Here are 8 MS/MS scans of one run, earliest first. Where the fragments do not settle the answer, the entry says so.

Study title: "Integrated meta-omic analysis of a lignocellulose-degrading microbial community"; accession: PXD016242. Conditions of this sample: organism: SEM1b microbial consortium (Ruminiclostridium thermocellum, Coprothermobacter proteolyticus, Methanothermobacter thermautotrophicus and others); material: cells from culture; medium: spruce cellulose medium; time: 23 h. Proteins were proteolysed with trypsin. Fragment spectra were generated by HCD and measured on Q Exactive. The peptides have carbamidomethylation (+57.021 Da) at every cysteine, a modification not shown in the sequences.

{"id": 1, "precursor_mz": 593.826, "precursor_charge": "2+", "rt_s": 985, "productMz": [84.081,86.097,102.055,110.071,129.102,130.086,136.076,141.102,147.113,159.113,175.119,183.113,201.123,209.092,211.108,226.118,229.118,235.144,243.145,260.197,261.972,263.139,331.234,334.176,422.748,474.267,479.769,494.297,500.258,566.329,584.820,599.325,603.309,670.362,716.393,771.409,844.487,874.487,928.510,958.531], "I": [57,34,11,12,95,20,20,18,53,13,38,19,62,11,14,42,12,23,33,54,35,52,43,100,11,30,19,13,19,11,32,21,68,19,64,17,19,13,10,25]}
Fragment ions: -
ID: not identified

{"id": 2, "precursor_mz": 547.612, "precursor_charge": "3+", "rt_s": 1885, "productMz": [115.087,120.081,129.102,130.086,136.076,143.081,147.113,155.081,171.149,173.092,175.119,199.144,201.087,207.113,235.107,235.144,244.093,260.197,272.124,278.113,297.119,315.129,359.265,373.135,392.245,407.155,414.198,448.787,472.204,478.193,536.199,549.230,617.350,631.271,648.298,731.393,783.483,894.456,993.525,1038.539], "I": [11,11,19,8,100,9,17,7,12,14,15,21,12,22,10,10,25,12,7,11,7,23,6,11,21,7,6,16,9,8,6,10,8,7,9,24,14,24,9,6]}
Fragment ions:
147.113 y1
260.197 y2
359.265 y3
617.350 y5
731.393 y6
894.456 y7
993.525 y8
235.107 b2
478.193 b4
549.230 b5
648.298 b6
129.102 y1-H2O
130.086 y1-NH3
631.271 b6-NH3
207.113 a2
171.149 VV-CO internal
173.092 Q[Deamidated]A-CO internal
199.144 VV internal
201.087 Q[Deamidated]A internal
244.093 NQ[Deamidated] internal
278.113 YN internal
315.129 NQ[Deamidated]A internal
373.135 NEE internal
407.155 YNQ[Deamidated] internal
414.198 NQ[Deamidated]AV internal
472.204 NEEV internal
536.199 YNEE internal
136.076 imm Y
ID: AYNQ[Deamidated]AVVYNEEVIK
Posterior probability: 0.55
Competing matches: AYN[Deamidated]QAVVYNEEVIK - 0.40
Positional isomers that this scan does not fully resolve.

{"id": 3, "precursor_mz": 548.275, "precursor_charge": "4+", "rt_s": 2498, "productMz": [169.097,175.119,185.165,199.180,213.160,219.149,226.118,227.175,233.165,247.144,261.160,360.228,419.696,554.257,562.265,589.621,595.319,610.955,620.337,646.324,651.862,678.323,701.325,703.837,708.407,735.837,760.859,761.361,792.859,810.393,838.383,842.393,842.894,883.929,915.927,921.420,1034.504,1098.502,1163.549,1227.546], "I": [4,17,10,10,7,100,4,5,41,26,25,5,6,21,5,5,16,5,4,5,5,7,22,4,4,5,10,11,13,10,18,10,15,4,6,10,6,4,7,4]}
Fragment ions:
175.119 y1
554.257 y4
701.325 y5
838.383 y6
419.696 y6^2
247.144 b2
360.228 b3
219.149 a2
185.165 VL-CO internal
213.160 VL internal
233.165 LF-CO internal
261.160 LF internal
ID: FVLFIN[Deamidated]DKELMHFSYER picked at isotope +1
Posterior probability: 0.85
Competing matches: something unlisted - 0.15
Monoisotopic mass: 2188.0663 Da; Share of listed intensity explained: 60%; Cleavages seen: 6 of 16; Order taken from the database: F1-V2, F4-M11, S14-E16

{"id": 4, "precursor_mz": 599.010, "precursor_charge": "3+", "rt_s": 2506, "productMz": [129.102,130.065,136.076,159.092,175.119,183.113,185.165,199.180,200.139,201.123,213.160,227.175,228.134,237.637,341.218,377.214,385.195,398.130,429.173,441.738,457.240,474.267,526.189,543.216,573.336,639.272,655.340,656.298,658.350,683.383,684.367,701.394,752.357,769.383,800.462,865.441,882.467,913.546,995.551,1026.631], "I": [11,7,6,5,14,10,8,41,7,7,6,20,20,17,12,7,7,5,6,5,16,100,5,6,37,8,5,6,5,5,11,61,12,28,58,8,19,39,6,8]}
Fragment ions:
175.119 y1
377.214 y3
474.267 y4
237.637 y4^2
573.336 y5
701.394 y6
800.462 y7
913.546 y8
1026.631 y9
227.175 b2
341.218 b3
769.383 b7
882.467 b8
995.551 b9
457.240 y4-NH3
683.383 y6-H2O
684.367 y6-NH3
752.357 b7-NH3
865.441 b8-NH3
199.180 a2
185.165 LV-CO internal
200.139 IN-CO internal
213.160 LV internal
228.134 IN internal
429.173 N[Deamidated]GQQ internal
ID: LINN[Deamidated]GQQILVQVPTTR
Posterior probability: 0.75
Competing matches: LINNGQ[Deamidated]QILVQVPTTR - 0.15; LINNGQQ[Deamidated]ILVQVPTTR - 0.10
Positional isomers that this scan does not fully resolve.

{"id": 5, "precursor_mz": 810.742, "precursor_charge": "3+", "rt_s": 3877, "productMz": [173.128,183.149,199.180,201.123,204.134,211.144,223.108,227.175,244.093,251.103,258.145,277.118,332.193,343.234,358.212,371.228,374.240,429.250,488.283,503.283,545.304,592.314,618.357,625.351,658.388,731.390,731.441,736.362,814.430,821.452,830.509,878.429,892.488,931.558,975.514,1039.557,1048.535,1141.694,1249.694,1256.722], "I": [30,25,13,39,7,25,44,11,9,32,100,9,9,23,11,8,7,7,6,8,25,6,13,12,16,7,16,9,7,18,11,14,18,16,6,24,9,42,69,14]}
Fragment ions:
374.240 y3
503.283 y4
731.390 y6
878.429 y7
1048.535 y9
227.175 b2
975.514 b8
814.430 y7-CH4SO
199.180 a2
ID: LLYTQDQIFEEGIM[Oxidation]DIENIK picked at isotope +2
Posterior probability: 0.90
Competing matches: none close
Monoisotopic mass: 2427.1879 Da; Share of listed intensity explained: 11%; Cleavages seen: 7 of 19; Order taken from the database: Y3-I8, F9-E11, G12-I13, D15-I16, N18-K20

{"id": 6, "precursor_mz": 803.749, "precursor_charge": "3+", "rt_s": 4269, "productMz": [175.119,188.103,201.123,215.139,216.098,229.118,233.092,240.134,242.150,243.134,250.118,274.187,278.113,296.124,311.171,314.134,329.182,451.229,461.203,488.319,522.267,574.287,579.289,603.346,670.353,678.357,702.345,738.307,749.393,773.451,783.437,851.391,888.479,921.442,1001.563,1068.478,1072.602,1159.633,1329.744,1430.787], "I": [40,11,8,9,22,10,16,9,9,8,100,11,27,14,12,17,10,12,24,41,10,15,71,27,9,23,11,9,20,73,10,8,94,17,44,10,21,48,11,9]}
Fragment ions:
175.119 y1
274.187 y2
488.319 y4
603.346 y5
773.451 y7
888.479 y8
1001.563 y9
1072.602 y10
1159.633 y11
1329.744 y13
1430.787 y14
278.113 b2
738.307 b6
851.391 b7
250.118 a2
201.123 IS internal
215.139 TL internal
229.118 ID internal
242.150 IQ internal
296.124 PSE-H2O internal
314.134 PSE internal
329.182 GISA internal
461.203 PSEF internal
574.287 PSEFI internal
702.345 PSEFIQ internal
ID: NYPSEFIQTGISAIDGLN[Deamidated]TLVR
Posterior probability: 0.99
Competing matches: none close
Monoisotopic mass: 2408.2224 Da; Share of listed intensity explained: 73%; Cleavages seen: 14 of 21; Order taken from the database: N1-Y2, P3-F6, G10-I11, G16-L17, T19-L20

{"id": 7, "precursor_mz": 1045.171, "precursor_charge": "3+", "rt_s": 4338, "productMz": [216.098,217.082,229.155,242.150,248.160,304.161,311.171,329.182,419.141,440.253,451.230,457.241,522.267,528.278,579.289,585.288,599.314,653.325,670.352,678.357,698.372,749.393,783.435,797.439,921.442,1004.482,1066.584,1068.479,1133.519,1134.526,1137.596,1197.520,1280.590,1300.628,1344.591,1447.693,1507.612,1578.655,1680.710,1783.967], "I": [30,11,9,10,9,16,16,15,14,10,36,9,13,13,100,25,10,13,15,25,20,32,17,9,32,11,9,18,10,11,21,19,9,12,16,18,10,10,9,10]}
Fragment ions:
304.161 y2
451.230 y3
522.267 y4
579.289 y5
678.357 y6
749.393 y7
921.442 y9
1068.479 y10
1197.520 y11
1344.591 y12
1507.612 y13
1578.655 y14
216.098 b2
329.182 b3
457.241 b4
528.278 b5
599.314 b6
670.352 b7
783.435 b8
1004.482 y10-CH4SO
1133.519 y11-CH4SO
1280.590 y12-CH4SO
311.171 b3-H2O
653.325 b7-NH3
1066.584 b11-H2O
242.150 LQ internal
1134.526 y11-CH4SO 13C
ID: NTLQAAALSTILEQTAM[Dioxidation]FEM[Oxidation]GDAVGAFER
Posterior probability: 0.90
Competing matches: none close
Monoisotopic mass: 3132.4744 Da; Share of listed intensity explained: 75%; Cleavages seen: 19 of 28; Order taken from the database: N1-T2, S9-T15, G21-D22, E28-R29

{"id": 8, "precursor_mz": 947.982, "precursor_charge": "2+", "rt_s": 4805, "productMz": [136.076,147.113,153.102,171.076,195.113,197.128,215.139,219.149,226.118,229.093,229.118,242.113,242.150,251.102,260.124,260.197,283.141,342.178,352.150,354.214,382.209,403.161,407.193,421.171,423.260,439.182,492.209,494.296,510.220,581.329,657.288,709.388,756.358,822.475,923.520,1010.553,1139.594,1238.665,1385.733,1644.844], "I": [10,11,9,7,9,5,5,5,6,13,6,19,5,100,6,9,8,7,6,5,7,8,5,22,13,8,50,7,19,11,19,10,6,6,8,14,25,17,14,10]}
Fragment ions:
147.113 y1
260.197 y2
423.260 y3
494.296 y4
581.329 y5
709.388 y6
822.475 y7
923.520 y8
1010.553 y9
1139.594 y10
1238.665 y11
1385.733 y12
1644.844 y15
251.102 b2
352.150 b3
439.182 b4
510.220 b5
657.288 b6
756.358 b7
421.171 b4-H2O
492.209 b5-H2O
197.128 TL-H2O internal
215.139 TL internal
229.118 VE internal
242.113 TSA-H2O internal
242.150 LQ internal
260.124 TSA internal
407.193 TSAF internal
136.076 imm Y
ID: IDTSAFVESTLQSAYIK and a sodium ion in place of a proton (+21.982 Da), position not fixed by the fragments
Posterior probability: 0.90
Competing matches: none close